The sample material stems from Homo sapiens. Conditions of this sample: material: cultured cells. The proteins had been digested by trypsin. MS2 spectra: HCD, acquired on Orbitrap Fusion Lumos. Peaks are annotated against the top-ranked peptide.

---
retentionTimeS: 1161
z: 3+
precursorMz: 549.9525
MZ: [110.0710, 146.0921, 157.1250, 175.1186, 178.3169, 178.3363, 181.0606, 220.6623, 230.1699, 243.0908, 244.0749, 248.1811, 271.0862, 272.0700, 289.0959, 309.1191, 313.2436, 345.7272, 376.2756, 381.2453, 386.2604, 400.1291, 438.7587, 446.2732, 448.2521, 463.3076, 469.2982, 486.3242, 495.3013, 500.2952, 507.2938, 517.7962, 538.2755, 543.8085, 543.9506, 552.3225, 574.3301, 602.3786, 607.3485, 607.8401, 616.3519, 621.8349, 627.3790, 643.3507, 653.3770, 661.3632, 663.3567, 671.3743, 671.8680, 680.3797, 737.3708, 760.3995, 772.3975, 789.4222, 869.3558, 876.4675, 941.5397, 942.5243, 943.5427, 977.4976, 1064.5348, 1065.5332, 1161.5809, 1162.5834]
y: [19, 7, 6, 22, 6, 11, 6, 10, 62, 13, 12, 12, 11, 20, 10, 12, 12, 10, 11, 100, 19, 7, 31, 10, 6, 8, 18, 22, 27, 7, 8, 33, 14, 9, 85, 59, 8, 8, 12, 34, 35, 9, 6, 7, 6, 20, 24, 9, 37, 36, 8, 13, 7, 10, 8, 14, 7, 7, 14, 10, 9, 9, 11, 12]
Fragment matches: {"175.1186": "y1", "345.7272": "y4(2+)", "381.2453": "y5(2+)", "438.7587": "y6(2+)", "495.3013": "y7(2+)", "552.3225": "y8(2+)", "616.3519": "y9(2+)", "680.3797": "y10(2+)", "760.3995": "y11(2+)", "289.0959": "b2", "737.3708": "b11(2+)", "602.3786": "y3-17", "543.8085": "y8-17(2+)", "607.3485": "y9-18(2+)", "607.8401": "y9-17(2+)", "671.3743": "y10-18(2+)", "671.8680": "y10-17(2+)", "271.0862": "b2-18", "272.0700": "b2-17", "400.1291": "b3-17", "869.3558": "b7-18", "543.9506": "precursor-18(3+)", "230.1699": "cleaved tag"}
Top hit: QC(cam)QQNLDAASK(tmt)R
How sure: 99%
Elemental formula: C63[13C]4H115N22[15N]O23S
Theoretical neutral mass: 1646.8361 Da
Share of listed intensity explained: 58%
Cleavages seen: 9 of 11
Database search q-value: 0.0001
Organism: Homo sapiens
Precursor neutral mass: 1646.836 Da
Stretches of unproven order: A9-K11